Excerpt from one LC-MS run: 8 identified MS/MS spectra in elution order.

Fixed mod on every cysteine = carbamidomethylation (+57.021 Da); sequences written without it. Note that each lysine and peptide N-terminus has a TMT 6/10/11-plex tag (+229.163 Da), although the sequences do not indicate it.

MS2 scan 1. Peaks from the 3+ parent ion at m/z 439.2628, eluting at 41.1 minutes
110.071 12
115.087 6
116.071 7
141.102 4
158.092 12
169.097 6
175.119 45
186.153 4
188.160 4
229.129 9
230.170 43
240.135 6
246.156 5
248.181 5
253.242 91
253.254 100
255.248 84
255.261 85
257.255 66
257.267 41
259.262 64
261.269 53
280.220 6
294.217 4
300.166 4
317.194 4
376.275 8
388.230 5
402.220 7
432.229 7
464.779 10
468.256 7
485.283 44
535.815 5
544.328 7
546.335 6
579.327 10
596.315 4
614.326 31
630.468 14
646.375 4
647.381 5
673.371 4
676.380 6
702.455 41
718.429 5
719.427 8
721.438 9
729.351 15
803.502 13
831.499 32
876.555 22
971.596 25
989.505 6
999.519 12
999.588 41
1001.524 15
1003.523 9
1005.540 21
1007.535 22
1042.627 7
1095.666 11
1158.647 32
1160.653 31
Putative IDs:
* KDEPAAAR 99%
Calculated mass: 1314.7661 Da; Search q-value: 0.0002
Peaks accounted for: 175.12 is y1 +R, 246.16 is y2 +A, 317.19 is y3 +A, 388.23 is y4 +A, 485.28 is y5 +P, 614.33 is y6 +E, 729.35 is y7 +D, 294.22 is b1^2 +K, 702.46 is b2 +D, 831.50 is b3 +E, 464.78 is b4^2 +P, 999.59 is b5 +A, 535.82 is b6^2 +A, 158.09 is y1-NH3, 229.13 is y2-NH3, 300.17 is y3-NH3, 468.26 is y5-NH3, 596.32 is y6-H2O, 803.50 is a3, 971.60 is a5, 240.14 is internal-PAA, 230.17 is intact tag

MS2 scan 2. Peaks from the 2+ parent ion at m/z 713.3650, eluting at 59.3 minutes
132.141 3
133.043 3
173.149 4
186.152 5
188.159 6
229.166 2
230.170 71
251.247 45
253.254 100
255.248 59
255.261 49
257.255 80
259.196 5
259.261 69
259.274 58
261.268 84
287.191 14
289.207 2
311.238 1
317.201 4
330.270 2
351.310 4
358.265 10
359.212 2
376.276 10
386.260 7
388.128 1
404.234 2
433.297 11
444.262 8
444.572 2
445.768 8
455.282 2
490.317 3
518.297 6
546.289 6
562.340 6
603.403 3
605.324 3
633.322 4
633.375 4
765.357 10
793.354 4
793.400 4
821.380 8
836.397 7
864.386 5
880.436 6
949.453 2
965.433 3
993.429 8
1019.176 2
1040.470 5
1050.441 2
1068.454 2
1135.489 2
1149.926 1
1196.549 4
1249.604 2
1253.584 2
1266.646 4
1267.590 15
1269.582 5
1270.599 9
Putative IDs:
* GVCSCAEGK 90%
Calculated mass: 1424.7158 Da; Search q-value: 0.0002
Peaks accounted for: 376.28 is y1 +K, 433.30 is y2 +G, 562.34 is y3 +E, 633.38 is y4 +A, 793.40 is y5 +C, 880.44 is y6 +S, 1040.47 is y7 +C, 287.19 is b1 +G, 386.26 is b2 +V, 546.29 is b3 +C, 633.32 is b4 +S, 793.35 is b5 +C, 864.39 is b6 +A, 993.43 is b7 +E, 259.20 is a1, 358.27 is a2, 518.30 is a3, 605.32 is a4, 765.36 is a5, 836.40 is a6, 965.43 is a7, 133.04 is imm(C(cam)), 230.17 is intact tag

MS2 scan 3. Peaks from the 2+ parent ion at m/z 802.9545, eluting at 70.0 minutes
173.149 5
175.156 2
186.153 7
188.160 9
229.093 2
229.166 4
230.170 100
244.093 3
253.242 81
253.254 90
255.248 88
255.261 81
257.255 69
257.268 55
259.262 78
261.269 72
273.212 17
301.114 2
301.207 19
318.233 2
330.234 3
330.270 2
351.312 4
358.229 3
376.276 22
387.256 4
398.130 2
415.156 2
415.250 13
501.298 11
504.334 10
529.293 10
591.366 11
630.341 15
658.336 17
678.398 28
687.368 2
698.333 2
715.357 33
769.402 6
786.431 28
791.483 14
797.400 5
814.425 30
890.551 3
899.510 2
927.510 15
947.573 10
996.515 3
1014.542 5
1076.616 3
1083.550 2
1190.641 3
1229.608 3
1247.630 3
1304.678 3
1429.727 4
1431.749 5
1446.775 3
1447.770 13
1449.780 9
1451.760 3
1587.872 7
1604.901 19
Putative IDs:
* ANNEGVISSQK 99%
Calculated mass: 1603.8935 Da; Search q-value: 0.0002
Peaks accounted for: 376.28 is y1 +K, 504.33 is y2 +Q, 591.37 is y3 +S, 678.40 is y4 +S, 791.48 is y5 +I, 890.55 is y6 +V, 947.57 is y7 +G, 1076.62 is y8 +E, 301.21 is b1 +A, 415.25 is b2 +N, 529.29 is b3 +N, 658.34 is b4 +E, 715.36 is b5 +G, 814.43 is b6 +V, 927.51 is b7 +I, 1014.54 is b8 +S, 698.33 is b5-NH3, 797.40 is b6-NH3, 273.21 is a1, 387.26 is a2, 501.30 is a3, 630.34 is a4, 786.43 is a6, 899.51 is a7, 1604.90 is precursor, 301.11 is internal-NEG, 415.16 is internal-NNEG, 230.17 is intact tag

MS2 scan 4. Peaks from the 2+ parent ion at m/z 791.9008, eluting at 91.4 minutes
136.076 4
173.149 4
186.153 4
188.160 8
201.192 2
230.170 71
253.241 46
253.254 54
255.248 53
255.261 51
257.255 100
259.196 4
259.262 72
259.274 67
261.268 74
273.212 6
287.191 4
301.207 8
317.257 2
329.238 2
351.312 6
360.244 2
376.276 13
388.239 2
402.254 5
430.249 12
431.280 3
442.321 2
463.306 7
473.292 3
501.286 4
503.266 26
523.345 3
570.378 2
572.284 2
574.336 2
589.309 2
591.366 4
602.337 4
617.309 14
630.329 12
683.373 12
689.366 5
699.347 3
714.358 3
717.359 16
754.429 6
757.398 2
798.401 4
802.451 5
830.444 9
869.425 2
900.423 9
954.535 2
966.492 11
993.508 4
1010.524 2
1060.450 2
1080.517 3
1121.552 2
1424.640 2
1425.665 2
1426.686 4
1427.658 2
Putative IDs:
* GTDNPADCFK 90%
Calculated mass: 1581.7863 Da; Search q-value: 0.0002
Peaks accounted for: 376.28 is y1 +K, 523.35 is y2 +F, 683.37 is y3 +C, 798.40 is y4 +D, 966.49 is y6 +PA, 287.19 is b1 +G, 388.24 is b2 +T, 503.27 is b3 +D, 617.31 is b4 +N, 714.36 is b5 +P, 900.42 is b7 +AD, 1060.45 is b8 +C, 259.20 is a1, 360.24 is a2, 589.31 is a4, 230.17 is intact tag
Looks chimeric with: AEAESLYQSK [z=2] - 430.25 is b2, 463.31 is y2, 501.29 is b3, 591.37 is y3, 630.33 is b4, 717.36 is b5, 754.43 is y4, 830.44 is b6, 993.51 is b7

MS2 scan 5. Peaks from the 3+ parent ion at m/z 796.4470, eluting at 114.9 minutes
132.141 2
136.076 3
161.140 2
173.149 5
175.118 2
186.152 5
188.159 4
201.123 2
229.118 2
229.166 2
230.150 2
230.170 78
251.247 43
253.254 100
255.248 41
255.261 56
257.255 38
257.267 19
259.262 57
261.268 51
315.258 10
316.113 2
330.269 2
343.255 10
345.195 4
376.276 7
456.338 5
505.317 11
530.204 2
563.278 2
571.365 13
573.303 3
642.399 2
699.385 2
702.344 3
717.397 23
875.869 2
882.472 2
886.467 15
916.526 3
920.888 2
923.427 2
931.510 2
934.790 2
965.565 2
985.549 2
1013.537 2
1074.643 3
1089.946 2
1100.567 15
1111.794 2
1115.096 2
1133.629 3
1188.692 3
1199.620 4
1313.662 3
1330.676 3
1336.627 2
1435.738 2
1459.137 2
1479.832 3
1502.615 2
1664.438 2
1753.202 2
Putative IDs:
* ILDAEDVDVNKPDEK 99%
Calculated mass: 2386.3200 Da; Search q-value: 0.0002
Peaks accounted for: 376.28 is y1 +K, 505.32 is y2 +E, 717.40 is y4 +PD, 1074.64 is y5 +K, 1188.69 is y6 +N, 343.26 is b1 +I, 456.34 is b2 +L, 571.37 is b3 +D, 642.40 is b4 +A, 886.47 is b6 +ED, 985.55 is b7 +V, 1100.57 is b8 +D, 1199.62 is b9 +V, 1313.66 is b10 +N, 699.39 is y4-H2O, 315.26 is a1, 230.17 is intact tag

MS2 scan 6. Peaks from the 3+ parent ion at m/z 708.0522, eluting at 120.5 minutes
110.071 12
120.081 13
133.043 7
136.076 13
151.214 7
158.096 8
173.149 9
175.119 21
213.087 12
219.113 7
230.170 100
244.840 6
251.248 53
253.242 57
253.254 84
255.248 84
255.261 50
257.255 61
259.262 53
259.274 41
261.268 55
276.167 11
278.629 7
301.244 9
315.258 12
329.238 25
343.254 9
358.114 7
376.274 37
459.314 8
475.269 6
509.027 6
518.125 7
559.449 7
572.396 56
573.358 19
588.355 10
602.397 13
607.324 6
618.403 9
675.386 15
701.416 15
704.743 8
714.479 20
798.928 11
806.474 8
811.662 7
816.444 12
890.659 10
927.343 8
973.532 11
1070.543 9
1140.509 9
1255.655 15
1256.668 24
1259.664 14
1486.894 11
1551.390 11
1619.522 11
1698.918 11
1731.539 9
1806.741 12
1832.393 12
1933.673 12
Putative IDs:
* VPFQDGQSEVISETK 90%
Calculated mass: 2121.1359 Da; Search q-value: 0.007
Peaks accounted for: 376.27 is y1 +K, 806.47 is y5, 329.24 is b1 +V, 573.36 is b3 +PF, 701.42 is b4 +Q, 816.44 is b5 +D, 459.31 is y2-H2O, 588.36 is y3-H2O, 675.39 is y4-H2O, 1070.54 is b8-H2O, 301.24 is a1, 120.08 is imm(F), 230.17 is intact tag

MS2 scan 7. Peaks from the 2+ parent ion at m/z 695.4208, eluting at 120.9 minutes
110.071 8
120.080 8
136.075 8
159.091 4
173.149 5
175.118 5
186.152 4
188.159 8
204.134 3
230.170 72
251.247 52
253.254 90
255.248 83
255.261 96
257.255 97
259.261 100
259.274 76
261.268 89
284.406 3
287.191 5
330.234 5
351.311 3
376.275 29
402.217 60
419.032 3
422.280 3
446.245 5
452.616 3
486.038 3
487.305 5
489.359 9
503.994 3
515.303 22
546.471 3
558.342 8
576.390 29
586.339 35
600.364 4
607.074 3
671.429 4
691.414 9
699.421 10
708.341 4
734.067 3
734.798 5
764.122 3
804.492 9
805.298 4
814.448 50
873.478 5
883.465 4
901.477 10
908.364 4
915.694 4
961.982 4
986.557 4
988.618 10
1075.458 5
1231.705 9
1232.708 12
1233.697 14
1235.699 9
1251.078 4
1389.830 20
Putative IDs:
* GDIALDSLK 99%
Calculated mass: 1388.8281 Da; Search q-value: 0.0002
Peaks accounted for: 376.28 is y1 +K, 489.36 is y2 +L, 576.39 is y3 +S, 691.41 is y4 +D, 804.49 is y5 +L, 988.62 is y7 +IA, 287.19 is b1 +G, 402.22 is b2 +D, 515.30 is b3 +I, 586.34 is b4 +A, 699.42 is b5 +L, 814.45 is b6 +D, 901.48 is b7 +S, 883.47 is b7-H2O, 487.31 is a3, 558.34 is a4, 671.43 is a5, 1389.83 is precursor, 230.17 is intact tag

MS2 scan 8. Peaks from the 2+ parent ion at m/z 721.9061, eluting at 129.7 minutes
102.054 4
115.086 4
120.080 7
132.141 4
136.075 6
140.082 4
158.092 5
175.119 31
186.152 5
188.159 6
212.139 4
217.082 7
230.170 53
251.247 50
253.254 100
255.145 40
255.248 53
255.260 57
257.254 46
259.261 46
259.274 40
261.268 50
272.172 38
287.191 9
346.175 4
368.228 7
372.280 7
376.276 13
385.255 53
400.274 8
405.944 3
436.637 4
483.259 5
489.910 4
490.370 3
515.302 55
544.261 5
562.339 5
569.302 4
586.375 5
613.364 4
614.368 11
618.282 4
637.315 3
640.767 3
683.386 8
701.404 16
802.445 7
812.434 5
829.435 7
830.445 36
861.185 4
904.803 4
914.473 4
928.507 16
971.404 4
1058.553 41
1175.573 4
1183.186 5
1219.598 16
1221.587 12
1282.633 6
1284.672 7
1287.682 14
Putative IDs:
* GLDVSEIDIPR 99%
Calculated mass: 1441.7979 Da; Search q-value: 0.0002
Peaks accounted for: 175.12 is y1 +R, 272.17 is y2 +P, 385.26 is y3 +I, 613.36 is y5 +ID, 829.44 is y7 +SE, 928.51 is y8 +V, 287.19 is b1 +G, 400.27 is b2 +L, 515.30 is b3 +D, 614.37 is b4 +V, 701.40 is b5 +S, 830.45 is b6 +E, 1058.55 is b8 +ID, 158.09 is y1-NH3, 255.15 is y2-NH3, 368.23 is y3-NH3, 483.26 is y4-NH3, 683.39 is b5-H2O, 812.43 is b6-H2O, 372.28 is a2, 586.38 is a4, 802.45 is a6, 102.05 is imm(E), 230.17 is intact tag

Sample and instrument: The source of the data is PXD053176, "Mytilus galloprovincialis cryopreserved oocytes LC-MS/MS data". The material is from Mytilus galloprovincialis. Conditions of this sample: material: oocytes; multiplexed conditions: seawater control, DMSO 1.5 M, ethylene glycol 1.5 M, each cryoprotectant with flash freezing or monitored slow freezing; fraction: 3. Digest: trypsin. The mass spectrometer used for acquisition was LTQ Orbitrap Elite.